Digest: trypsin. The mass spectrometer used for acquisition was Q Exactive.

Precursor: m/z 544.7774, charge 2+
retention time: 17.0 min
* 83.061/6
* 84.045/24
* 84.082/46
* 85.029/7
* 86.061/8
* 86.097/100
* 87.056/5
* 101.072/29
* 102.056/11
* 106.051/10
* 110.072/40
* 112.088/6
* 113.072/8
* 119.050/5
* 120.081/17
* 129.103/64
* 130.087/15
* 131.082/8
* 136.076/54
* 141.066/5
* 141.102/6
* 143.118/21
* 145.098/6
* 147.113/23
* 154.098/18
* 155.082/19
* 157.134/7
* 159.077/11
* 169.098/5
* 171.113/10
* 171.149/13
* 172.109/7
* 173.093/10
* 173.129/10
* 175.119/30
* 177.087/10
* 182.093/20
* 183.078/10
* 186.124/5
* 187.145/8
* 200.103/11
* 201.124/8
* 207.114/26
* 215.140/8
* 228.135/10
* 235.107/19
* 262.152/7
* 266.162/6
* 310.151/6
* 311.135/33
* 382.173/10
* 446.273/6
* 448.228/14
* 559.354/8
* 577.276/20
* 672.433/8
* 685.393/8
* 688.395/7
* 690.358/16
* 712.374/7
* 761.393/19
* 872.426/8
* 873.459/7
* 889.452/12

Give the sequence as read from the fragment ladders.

The 2+ precursor at m/z 544.7774 corresponds to a neutral mass of 1087.540 Da.

y ions read from the C-terminal end; the starting point is water plus a proton (19.018):
y1 175.119: +156.101 = R
y2 262.152: +87.033 = S
y3 448.228: +186.076 = W
y4 577.276: +129.048 = E
y5 690.358: +113.082 = L/I
y6 761.393: +71.035 = A
y7 889.452: +128.059 = Q
What remains between the final y ion and the whole peptide (MH+)? 199.10 = perhaps A + Q (order unknown)

Sequence with mass gaps: <199.10>QALEWSR. Mass does not tell L from I, so L stands for either.

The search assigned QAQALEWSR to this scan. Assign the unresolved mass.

The gap of 199.10 is QA, calculated 199.096.
Total: 1087.541 Da calculated, 1087.540 Da from the precursor.

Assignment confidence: 99%
Peaks accounted for: 84.045 [imm. E-H2O] | 86.097 [imm. L/I] | 101.072 [a1] | 102.056 [imm. E] | 112.088 [imm. R-NH3] | 172.109 [a2] | 175.119 [y1] | 182.093 [b2-H2O] | 183.078 [b2-NH3] | 200.103 [b2] | 262.152 [y2] | 310.151 [b3-H2O] | 311.135 [b3-NH3] | 382.173 [b4-NH3] | 448.228 [y3] | 577.276 [y4] | 690.358 [y5] | 761.393 [y6] | 872.426 [y7-NH3] | 889.452 [y7]